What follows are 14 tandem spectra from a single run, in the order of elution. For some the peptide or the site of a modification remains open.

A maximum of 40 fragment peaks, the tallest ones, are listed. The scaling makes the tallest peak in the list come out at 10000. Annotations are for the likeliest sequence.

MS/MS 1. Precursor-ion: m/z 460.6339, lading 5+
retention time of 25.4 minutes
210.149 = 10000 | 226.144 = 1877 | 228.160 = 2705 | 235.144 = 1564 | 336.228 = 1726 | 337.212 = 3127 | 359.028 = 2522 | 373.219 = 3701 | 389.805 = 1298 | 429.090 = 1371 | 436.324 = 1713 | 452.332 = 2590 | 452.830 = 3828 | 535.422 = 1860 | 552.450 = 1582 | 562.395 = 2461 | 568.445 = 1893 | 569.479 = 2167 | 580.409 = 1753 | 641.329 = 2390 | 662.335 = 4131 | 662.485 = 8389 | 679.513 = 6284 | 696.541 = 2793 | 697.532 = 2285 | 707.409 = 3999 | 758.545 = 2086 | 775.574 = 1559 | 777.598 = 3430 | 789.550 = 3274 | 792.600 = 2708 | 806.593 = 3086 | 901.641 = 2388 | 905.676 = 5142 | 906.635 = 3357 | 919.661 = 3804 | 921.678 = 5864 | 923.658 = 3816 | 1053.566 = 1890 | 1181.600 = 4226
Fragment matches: 373.219 [y3], 641.329 [y5], 1053.566 [y9]
First choice: ITGGNDKQGFPMKQGVMHPTR
Posterior probability: 60%

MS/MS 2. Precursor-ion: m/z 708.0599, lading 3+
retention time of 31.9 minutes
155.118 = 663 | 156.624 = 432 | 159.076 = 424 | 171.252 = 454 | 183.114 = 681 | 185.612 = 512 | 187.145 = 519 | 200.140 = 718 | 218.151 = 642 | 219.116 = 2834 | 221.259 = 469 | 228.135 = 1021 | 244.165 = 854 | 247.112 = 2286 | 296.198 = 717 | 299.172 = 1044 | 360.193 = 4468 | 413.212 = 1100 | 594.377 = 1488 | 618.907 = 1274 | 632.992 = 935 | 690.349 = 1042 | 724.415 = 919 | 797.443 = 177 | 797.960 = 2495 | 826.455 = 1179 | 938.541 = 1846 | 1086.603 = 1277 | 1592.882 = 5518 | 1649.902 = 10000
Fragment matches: 1649.902 [y17], 1592.882 [y16], 360.193 [b3], 219.116 [a2], 247.112 [b2], 938.541 [y19++], 228.135 [int. NL], 724.415 [b7], 200.140 [int. NL-CO], 296.198 [b3-CH4SO], 183.114 [b2-CH4SO], 159.076 [int. GT]
First choice: M[+15.9949]VLIGPPGAGKGTQAPNLKEK
Posterior probability: 90%
Modifications: oxidation on M1
Theoretical neutral mass: 2121.1616 Da
Species: Candida albicans

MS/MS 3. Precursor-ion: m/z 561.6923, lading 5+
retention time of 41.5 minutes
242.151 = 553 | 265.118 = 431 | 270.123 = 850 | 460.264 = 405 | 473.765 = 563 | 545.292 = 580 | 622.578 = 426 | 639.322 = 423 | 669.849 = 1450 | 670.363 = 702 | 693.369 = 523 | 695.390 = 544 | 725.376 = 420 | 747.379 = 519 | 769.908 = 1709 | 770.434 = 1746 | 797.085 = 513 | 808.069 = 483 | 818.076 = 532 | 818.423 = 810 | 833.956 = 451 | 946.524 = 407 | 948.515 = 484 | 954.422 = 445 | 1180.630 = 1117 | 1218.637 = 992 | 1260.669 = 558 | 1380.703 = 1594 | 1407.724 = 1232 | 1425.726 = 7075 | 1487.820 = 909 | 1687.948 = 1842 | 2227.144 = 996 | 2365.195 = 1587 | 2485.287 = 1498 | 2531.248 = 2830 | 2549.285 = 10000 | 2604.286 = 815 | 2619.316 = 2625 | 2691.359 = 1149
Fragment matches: 2549.285 [y23], 1425.726 [y14], 2531.248 [y23-H2O], 769.908 [y15++], 2365.195 [y21], 2485.287 [y23-CH4SO], 669.849 [y13++], 1407.724 [y14-H2O], 2691.359 [y25], 1180.630 [y11], 473.765 [y9++], 818.076 [y22+++], 693.369 [y7], 833.956 [y16++], 265.118 [int. TY], 946.524 [y9]
First choice: LAAPSHWM[+15.9949]LDKLSGTYAPRPSAGPHK
Posterior probability: 90%
Modifications: oxidation on M8
Theoretical neutral mass: 2803.4228 Da

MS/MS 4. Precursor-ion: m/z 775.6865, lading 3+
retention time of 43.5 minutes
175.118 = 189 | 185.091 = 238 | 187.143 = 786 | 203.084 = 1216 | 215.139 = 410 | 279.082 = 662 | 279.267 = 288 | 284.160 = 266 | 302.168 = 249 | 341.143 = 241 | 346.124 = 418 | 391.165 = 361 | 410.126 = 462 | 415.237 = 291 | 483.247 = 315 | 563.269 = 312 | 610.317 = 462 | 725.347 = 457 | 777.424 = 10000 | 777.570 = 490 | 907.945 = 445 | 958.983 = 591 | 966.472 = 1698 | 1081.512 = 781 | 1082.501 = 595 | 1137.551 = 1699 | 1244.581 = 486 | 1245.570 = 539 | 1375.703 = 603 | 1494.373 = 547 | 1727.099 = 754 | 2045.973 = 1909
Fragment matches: 966.472 [y8], 1081.512 [y9], 279.082 [b2], 1244.581 [y10], 610.317 [y4], 410.126 [b3], 725.347 [y5], 907.945 [y16++], 346.124 [b3-CH4SO]
First choice: M[+15.9949]MMTSGQAVKYDGALDC[+57.0215]FRK
Posterior probability: 50%
Not ruled out: MM[+15.9949]MTSGQAVKYDGALDC[+57.0215]FRK (confidence 40%)
Positional isomers that this scan does not fully resolve.
Species: Candida albicans

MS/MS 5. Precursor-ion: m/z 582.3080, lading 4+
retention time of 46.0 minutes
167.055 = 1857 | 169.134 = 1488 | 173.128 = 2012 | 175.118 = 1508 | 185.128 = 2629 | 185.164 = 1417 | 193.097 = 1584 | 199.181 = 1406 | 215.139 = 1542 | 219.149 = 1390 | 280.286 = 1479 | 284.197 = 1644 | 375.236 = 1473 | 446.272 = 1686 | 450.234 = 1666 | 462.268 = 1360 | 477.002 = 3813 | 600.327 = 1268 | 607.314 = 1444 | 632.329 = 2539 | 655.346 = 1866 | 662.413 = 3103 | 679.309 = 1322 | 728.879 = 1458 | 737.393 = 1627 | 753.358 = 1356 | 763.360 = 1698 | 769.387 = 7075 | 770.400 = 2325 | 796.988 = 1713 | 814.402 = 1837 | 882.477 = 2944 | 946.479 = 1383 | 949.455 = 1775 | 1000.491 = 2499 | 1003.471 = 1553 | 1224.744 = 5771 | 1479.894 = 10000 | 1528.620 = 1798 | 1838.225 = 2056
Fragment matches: 1000.491 [y9], 655.346 [y12++], 814.402 [y7], 175.118 [y1], 375.236 [y3], 728.879 [y13++], 462.268 [y4], 600.327 [y16+++]
First choice: KDGGIGKVDFPVLADTNHSLSR
Posterior probability: 90%
Modifications: none
Theoretical neutral mass: 2325.2077 Da
Species: Candida albicans

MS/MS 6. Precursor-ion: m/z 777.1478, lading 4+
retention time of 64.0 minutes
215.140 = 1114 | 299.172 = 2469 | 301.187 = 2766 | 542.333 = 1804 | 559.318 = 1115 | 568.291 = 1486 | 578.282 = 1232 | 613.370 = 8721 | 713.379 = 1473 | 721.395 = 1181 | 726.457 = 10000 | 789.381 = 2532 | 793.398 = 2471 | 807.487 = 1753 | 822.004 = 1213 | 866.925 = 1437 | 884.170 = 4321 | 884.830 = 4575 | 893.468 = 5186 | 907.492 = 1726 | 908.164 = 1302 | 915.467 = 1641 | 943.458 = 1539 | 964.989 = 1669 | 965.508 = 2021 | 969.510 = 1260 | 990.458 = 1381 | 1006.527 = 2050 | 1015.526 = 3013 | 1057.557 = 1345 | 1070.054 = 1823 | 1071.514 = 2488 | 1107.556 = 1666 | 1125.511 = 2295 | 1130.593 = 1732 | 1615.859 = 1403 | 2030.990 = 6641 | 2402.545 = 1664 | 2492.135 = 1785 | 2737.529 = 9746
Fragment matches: 726.457 [y7], 613.370 [y6], 301.187 [y3], 299.172 [int. IQG], 1125.511 [b20-NH3++], 542.333 [y5], 990.458 [b17++]
First choice: FIKDEASQFNSVNHNTFEGTLLAIQGPK
Posterior probability: 60%

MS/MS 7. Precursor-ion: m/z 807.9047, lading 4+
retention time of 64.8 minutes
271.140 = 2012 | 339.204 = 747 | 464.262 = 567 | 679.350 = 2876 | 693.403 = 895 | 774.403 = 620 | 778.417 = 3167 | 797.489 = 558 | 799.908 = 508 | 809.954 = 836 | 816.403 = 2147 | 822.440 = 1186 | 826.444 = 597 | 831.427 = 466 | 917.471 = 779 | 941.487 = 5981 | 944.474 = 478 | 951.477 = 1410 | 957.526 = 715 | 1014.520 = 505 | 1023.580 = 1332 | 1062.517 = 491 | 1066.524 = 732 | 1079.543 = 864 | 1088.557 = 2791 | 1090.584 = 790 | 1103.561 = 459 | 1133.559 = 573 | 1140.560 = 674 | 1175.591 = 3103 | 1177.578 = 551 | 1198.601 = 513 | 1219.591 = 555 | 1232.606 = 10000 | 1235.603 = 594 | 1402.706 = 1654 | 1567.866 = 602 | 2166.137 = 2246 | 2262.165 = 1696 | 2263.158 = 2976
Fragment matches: 679.350 [b7-H2O], 816.403 [b8-H2O], 951.477 [y8], 822.440 [y7], 693.403 [y6], 1079.543 [y9], 1066.524 [b21-H2O++], 1140.560 [y21-H2O++], 1062.517 [y9-NH3], 944.474 [b18-NH3++]
First choice: [-17.0265]-QIGTDAKHPLYLVFHGGSGSTQEEFNTAIK
Posterior probability: 60%

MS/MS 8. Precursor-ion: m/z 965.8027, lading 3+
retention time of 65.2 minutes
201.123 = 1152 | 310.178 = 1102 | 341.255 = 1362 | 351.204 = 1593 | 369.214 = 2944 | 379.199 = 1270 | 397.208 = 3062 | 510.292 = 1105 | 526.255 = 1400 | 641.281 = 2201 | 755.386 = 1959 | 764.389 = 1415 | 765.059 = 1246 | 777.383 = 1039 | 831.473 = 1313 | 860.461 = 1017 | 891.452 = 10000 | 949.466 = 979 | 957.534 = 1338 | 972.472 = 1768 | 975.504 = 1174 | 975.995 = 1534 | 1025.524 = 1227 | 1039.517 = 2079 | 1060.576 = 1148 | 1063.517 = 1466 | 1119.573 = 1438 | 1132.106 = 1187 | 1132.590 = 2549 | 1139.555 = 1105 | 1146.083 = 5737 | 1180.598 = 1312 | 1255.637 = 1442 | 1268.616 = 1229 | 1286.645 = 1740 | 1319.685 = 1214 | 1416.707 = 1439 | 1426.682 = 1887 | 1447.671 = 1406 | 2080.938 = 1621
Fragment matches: 891.452 [y7], 397.208 [b4], 369.214 [a4], 641.281 [b6], 1255.637 [y10], 1119.573 [y19-NH3++], 526.255 [b5], 379.199 [b4-H2O], 777.383 [y6-NH3]
First choice: [-17.0265]-QATIEDIQAM[+15.9949]QNANLHNLPENYQLK
Posterior probability: 60%

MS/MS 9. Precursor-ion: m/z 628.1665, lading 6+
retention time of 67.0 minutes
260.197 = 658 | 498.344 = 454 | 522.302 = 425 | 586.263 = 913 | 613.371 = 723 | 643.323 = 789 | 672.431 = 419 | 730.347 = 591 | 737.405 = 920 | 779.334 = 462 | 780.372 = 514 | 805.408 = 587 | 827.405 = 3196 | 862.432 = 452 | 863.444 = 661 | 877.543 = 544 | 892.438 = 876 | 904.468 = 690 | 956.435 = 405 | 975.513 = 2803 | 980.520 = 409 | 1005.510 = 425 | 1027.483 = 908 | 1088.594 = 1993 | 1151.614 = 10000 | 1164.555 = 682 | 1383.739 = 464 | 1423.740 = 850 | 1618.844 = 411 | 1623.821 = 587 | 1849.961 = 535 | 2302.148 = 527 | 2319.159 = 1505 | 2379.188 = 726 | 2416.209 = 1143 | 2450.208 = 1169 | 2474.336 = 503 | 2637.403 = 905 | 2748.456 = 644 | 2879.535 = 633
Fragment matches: 827.405 [y7], 975.513 [b9], 1088.594 [b10], 2450.208 [y22], 1027.483 [y9], 643.323 [y5], 2379.188 [y21], 904.468 [b8], 1164.555 [y10], 730.347 [y6], 805.408 [b7], 956.435 [y8]
First choice: LM[+15.9949]SRPFGVALLIAGVDKEKGPQLYHAEPSGTFYR
Posterior probability: 90%
Modifications: oxidation on M2
Theoretical neutral mass: 3762.9556 Da
Species: Candida albicans

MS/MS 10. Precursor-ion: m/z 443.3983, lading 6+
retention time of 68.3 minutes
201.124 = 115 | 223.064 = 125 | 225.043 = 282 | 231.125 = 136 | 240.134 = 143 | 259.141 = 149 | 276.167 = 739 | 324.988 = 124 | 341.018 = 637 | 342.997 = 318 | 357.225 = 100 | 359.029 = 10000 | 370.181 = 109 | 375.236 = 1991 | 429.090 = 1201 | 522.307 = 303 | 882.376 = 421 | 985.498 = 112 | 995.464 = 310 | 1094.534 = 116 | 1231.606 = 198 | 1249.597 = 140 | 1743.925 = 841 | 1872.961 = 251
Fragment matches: 375.236 [y3], 276.167 [y2], 882.376 [b8-H2O], 995.464 [b9-H2O], 522.307 [y4], 1231.606 [b11-H2O], 259.141 [y2-NH3], 240.134 [b2-H2O], 1249.597 [b11], 1094.534 [b10-H2O], 357.225 [y3-H2O]
First choice: EKHEGGFDLVHIKDALENTFVTR
Posterior probability: 60%

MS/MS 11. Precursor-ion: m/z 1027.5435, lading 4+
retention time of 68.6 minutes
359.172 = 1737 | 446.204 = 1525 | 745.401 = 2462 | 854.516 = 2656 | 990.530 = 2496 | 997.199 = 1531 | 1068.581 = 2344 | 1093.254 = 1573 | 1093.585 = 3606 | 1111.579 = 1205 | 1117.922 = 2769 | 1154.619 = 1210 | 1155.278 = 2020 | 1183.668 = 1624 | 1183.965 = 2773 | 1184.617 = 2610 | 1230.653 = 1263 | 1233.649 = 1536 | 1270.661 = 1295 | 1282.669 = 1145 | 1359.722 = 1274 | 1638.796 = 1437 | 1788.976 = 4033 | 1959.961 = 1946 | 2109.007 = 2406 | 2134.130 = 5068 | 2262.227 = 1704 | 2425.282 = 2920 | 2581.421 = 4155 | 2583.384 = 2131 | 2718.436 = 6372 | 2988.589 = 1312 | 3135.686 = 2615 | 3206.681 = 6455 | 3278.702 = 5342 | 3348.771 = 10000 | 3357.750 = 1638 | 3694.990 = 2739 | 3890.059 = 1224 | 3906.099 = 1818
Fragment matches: 3348.771 [y31], 3206.681 [y29], 2718.436 [y24], 2134.130 [y19], 2581.421 [y23], 1093.585 [y30+++ M+1], 2425.282 [y21], 3135.686 [y28], 990.530 [y17++], 745.401 [y6], 359.172 [int. PNF], 2262.227 [y20], 1093.254 [y30+++], 446.204 [int. SPNF], 2988.589 [y27], 1270.661 [y35+++], 1359.722 [y24++], 3890.059 [b36], 1154.619 [y32+++], 1282.669 [b25-H2O++]
First choice: ISPNFSIAAAFGNVHGVYKPGNVQLRPEILGDHQVYAK
Posterior probability: 90%
Modifications: none
Theoretical neutral mass: 4106.1490 Da
Species: Candida albicans

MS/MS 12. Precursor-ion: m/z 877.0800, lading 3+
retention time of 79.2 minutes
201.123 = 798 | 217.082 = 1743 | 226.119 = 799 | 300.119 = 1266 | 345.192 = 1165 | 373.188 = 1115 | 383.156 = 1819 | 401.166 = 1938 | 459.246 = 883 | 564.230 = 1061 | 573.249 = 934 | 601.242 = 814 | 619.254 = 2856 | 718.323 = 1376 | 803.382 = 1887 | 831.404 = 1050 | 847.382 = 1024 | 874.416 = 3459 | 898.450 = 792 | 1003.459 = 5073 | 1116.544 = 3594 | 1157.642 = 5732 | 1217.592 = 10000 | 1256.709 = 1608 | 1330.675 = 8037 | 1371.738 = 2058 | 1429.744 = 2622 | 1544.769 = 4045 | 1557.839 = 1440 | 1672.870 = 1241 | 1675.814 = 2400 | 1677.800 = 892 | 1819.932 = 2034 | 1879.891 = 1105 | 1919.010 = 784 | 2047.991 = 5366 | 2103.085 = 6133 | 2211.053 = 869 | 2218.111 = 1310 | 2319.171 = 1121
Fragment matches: 1217.592 [y10], 1330.675 [y11], 2047.991 [y18], 1003.459 [y8], 1544.769 [y13], 1116.544 [y9], 874.416 [y7], 619.254 [int. PAGFMD], 1429.744 [y12], 1675.814 [y14], 401.166 [b4-H2O], 803.382 [y6], 217.082 [b2], 300.119 [b3-H2O], 373.188 [int. PAGF], 1879.891 [y16], 564.230 [b5-H2O], 459.246 [y3], 2211.053 [y19], 226.119 [int. PAG]
First choice: TDTTYPAGFMDVITLEATNEHFR
Posterior probability: 99%
Modifications: none
Theoretical neutral mass: 2628.2166 Da

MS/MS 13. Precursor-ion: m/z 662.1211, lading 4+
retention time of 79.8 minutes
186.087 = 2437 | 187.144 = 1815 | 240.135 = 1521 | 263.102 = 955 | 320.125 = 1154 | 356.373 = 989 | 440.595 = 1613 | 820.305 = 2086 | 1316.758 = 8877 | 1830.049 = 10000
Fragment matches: 1830.049 [y17], 1316.758 [y11], 186.087 [b2], 320.125 [int. DGF]
First choice: ANVDGFLVGGASLKPEFVDIIKSRL
Posterior probability: 60%

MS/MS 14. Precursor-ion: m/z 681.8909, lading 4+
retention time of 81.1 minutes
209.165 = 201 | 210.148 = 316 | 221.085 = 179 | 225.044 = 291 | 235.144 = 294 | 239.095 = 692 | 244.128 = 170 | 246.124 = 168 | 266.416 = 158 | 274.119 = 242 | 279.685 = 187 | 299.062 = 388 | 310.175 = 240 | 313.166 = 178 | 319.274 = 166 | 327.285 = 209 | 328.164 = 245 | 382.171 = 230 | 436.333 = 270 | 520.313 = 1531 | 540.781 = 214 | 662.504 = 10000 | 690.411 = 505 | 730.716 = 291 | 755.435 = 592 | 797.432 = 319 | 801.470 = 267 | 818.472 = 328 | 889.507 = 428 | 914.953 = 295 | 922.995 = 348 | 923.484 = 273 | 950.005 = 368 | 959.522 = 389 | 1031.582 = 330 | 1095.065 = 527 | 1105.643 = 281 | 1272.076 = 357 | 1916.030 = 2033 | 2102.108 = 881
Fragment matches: 520.313 [y4], 755.435 [b8], 690.411 [y6], 889.507 [y8], 1031.582 [y10], 818.472 [y7], 310.175 [y2], 313.166 [b7-NH3++]
First choice: SKLGANAILGVSLAAANAAAAAQGIPLYK
Posterior probability: 90%
Modifications: none
Theoretical neutral mass: 2723.5334 Da
Species: Candida albicans

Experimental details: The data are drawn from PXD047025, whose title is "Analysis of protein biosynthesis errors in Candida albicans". The sample was sourced from Candida albicans. The study develops mass spectrometry and bioinformatics pipelines to detect low-level amino acid misincorporation across the Candida albicans proteome. It compares a wild-type strain with an engineered strain that misincorporates leucine at high levels at CUG codons. Each lysate was split into 8 gel fractions, and the fractions were reinjected using exclusion lists. Glass-bead lysis, then 12% SDS-PAGE with 8 gel fractions per lane and in-gel tryptic digestion. C18 nanoLC with a 92 min gradient on a Q Exactive, DDA top-10 HCD. Reinjections used exclusion lists of the most abundant peptides. The digest was prepared with trypsin. Acquired on Q Exactive.